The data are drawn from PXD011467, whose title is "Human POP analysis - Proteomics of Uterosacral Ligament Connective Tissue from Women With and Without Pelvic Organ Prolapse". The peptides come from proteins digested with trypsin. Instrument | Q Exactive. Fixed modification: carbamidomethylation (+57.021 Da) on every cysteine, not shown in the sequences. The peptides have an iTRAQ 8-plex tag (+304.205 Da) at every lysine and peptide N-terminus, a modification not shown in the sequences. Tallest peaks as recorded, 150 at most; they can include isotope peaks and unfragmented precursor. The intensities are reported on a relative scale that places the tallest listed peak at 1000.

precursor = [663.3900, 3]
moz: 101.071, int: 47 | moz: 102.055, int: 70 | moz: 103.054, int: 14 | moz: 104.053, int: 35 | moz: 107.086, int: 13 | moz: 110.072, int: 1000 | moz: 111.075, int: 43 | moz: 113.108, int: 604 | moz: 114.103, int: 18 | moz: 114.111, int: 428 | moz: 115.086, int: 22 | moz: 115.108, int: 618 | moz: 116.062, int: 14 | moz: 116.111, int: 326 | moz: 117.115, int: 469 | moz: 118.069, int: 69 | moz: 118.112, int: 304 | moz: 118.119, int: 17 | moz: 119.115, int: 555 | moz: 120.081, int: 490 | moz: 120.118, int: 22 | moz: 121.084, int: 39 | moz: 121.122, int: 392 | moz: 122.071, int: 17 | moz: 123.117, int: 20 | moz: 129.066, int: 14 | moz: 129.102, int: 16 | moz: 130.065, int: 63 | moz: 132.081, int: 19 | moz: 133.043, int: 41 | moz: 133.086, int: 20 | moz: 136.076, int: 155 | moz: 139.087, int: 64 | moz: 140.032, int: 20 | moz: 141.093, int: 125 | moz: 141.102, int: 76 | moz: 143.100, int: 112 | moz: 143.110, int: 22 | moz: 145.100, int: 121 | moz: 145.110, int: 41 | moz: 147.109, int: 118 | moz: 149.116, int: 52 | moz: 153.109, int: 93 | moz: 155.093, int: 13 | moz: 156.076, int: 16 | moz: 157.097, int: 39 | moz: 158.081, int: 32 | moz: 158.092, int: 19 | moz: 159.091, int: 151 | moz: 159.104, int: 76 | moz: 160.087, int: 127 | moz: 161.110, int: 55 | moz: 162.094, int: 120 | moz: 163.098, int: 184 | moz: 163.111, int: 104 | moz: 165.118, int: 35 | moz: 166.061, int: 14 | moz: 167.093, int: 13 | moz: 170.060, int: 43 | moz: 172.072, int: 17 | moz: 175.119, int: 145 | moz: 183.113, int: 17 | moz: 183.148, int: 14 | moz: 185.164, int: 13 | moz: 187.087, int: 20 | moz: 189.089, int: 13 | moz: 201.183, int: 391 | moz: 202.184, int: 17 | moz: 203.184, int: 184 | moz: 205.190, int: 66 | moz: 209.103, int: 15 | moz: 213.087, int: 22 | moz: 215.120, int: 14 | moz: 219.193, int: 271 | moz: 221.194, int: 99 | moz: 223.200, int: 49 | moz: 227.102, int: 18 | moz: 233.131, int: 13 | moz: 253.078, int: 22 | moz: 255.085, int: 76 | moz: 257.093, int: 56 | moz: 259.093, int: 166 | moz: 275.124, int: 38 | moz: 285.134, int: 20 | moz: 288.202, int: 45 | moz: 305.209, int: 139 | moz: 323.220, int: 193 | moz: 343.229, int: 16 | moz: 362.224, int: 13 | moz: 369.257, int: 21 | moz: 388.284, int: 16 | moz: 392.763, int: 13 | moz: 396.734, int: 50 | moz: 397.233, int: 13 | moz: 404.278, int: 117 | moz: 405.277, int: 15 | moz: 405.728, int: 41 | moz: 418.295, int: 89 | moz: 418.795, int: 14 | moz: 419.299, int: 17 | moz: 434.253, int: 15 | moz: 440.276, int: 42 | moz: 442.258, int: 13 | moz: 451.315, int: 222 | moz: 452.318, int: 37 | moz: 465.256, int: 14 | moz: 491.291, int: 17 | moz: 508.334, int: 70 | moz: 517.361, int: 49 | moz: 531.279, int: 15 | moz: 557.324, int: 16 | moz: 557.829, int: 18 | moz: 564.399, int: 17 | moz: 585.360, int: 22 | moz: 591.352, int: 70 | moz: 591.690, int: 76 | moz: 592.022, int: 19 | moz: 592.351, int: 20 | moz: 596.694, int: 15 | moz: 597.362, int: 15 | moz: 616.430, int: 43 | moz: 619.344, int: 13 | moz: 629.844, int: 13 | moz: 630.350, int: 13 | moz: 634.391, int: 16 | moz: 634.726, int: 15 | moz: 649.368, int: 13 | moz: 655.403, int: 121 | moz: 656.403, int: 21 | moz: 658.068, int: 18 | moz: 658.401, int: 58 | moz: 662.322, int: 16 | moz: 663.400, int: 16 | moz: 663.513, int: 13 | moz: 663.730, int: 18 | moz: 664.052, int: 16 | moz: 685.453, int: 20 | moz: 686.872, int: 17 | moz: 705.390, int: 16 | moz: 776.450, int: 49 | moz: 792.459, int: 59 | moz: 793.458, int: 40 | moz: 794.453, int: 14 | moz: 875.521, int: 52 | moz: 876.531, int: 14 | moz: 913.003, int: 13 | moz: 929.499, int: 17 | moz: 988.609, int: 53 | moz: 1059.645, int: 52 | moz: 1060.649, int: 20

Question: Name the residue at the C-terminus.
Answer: The residue is lysine (K).

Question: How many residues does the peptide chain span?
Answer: Length: 12 residues.

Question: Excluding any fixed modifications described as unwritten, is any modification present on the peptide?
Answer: The answer is no.

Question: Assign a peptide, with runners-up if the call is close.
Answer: VLVCVLAHHFGK
How sure: secure, 99%

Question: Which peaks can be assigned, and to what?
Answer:
mz,ion
110.072,imm H
115.108,reporter
113.108,reporter
119.115,reporter
117.115,reporter
114.111,reporter
121.122,reporter
116.111,reporter
118.112,reporter
451.315,y1+
305.209,tag ion
655.403,y3+
404.278,b1+
508.334,y2+
792.459,y4+
988.609,b6+
1059.645,b7+
875.521,b5+
396.734,y4++
517.361,b2+
616.430,b3+
111.075,imm H isotope
133.043,imm C(cam)
793.458,y4+ isotope
452.318,y1+ isotope
120.118,reporter
656.403,y3+ isotope
1060.649,b7+ isotope
114.103,reporter
557.829,y7++ isotope
118.119,reporter
686.872,y9++
557.324,y7++
405.277,b1+ isotope
876.531,b5+ isotope
397.233,y4++ isotope